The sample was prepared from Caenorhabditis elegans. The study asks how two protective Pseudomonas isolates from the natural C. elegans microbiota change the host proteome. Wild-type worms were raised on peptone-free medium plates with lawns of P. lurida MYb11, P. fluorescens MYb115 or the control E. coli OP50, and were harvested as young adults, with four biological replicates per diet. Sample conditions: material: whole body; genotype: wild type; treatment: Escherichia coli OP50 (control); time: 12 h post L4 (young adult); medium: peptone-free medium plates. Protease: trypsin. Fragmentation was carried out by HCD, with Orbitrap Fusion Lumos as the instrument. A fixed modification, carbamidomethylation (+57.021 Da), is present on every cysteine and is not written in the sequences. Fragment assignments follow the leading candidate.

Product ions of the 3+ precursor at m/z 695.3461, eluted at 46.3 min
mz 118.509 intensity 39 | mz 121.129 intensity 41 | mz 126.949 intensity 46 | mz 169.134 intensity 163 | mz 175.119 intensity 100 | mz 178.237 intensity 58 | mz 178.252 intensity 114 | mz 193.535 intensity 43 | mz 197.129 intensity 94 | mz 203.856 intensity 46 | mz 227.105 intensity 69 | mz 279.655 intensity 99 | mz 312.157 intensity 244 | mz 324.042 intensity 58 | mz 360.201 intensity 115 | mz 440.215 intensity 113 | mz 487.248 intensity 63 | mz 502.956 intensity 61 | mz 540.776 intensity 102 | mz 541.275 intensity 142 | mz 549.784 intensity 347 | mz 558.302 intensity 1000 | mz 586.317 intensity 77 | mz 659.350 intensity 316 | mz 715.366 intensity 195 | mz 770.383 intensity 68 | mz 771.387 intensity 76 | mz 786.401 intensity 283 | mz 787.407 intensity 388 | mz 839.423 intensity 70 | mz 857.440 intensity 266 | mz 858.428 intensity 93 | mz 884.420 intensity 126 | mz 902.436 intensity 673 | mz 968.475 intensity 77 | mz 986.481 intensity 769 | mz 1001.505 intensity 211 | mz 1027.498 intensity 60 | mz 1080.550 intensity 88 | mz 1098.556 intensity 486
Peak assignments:
558.302  y5
986.481  b9
902.436  y8
1098.556  y10
787.407  y7
549.784  y10²⁺
659.350  y6
786.401  b7
857.440  b8
312.157  internal-PVD
1001.505  y9
715.366  b6
169.134  internal-PV-CO
541.275  y5-NH3
884.420  y8-H2O
360.201  y3
440.215  internal-PVDQ
540.776  y10-H2O²⁺
175.119  y1
279.655  y5²⁺
197.129  internal-PV
1080.550  y10-H2O
968.475  b9-H2O
586.317  b5
839.423  b8-H2O
227.105  internal-EP
770.383  y7-NH3
487.248  b4
Best match: KEQTVEAAEPVDQTPTGQR - very strong
Calculated mass: 2083.0182 Da; Mass error: -0.8 ppm; Explained intensity: 90%; Bond coverage: 13 of 18; Precursor neutral mass: 2083.016 Da